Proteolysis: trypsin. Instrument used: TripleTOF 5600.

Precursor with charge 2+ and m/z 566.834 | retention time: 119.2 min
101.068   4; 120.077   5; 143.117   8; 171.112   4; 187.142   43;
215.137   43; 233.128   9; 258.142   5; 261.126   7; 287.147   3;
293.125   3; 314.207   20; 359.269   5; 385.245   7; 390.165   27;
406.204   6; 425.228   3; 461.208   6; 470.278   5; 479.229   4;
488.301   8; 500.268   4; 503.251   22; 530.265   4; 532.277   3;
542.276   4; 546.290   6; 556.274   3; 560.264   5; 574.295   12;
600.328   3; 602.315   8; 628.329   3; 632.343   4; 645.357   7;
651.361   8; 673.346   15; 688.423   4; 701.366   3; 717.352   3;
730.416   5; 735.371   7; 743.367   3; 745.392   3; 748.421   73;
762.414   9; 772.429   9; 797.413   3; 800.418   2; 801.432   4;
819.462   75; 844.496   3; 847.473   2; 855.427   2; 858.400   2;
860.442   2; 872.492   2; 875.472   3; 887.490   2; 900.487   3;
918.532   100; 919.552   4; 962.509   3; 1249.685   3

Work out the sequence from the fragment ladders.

With a charge of 2+, the precursor at m/z 566.834 amounts to 1131.653 Da as a neutral molecule.

y-ion series, C-terminus onward, starting at 19.018 (water plus a proton):
y(n) 359.269: +340.251 = a gap, not read here
y(n) 488.301: +129.032 = E
y(n) 651.361: +163.060 = Y
y(n) 748.421: +97.060 = P
y(n) 819.462: +71.041 = A
y(n) 918.532: +99.070 = V
MH+ - last y ion: 214.13 = perhaps L/I + T (order unknown)

b fragments, read from the N-terminus, starting with one proton (1.007):
b2 215.137: +214.130 = perhaps L/I + T (order unknown)
b3 314.207: +99.070 = V
b4 385.245: +71.038 = A
b6 645.357: +260.112 = perhaps L/I + M(+15.99), or P + Y (order unknown)
b8 887.490: +242.133 = perhaps E + L/I, or K + N (order unknown)
Remainder from the last b ion to MH+ minus water: 227.16 = perhaps K + V (order unknown)

b 887.490 plus y 359.269 differs from the neutral mass plus two protons by 113.09 = L/I

The steps fix [214.130]VAPYEL[227.16], where a mass stands for residues that they leave open. Any L could be I.

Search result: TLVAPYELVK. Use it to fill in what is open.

214.130: TL, 214.132 by calculation
227.16: VK, 227.163 by calculation
Whole peptide: calculated 1131.654 Da, measured 1131.653.

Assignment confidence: 99%
Fragment annotation: int. VA-CO = 143.117, int. VA = 171.112, a2 = 187.142, b2 = 215.137, b3 = 314.207, y3 = 359.269, b4 = 385.245, int. PYE = 390.165, y4 = 488.301, int. PYEL = 503.251, int. PYELV = 602.315, b6 = 645.357, y5 = 651.361, y6-H2O = 730.416, y6 = 748.421, y7 = 819.462, b8 = 887.490, y8 = 918.532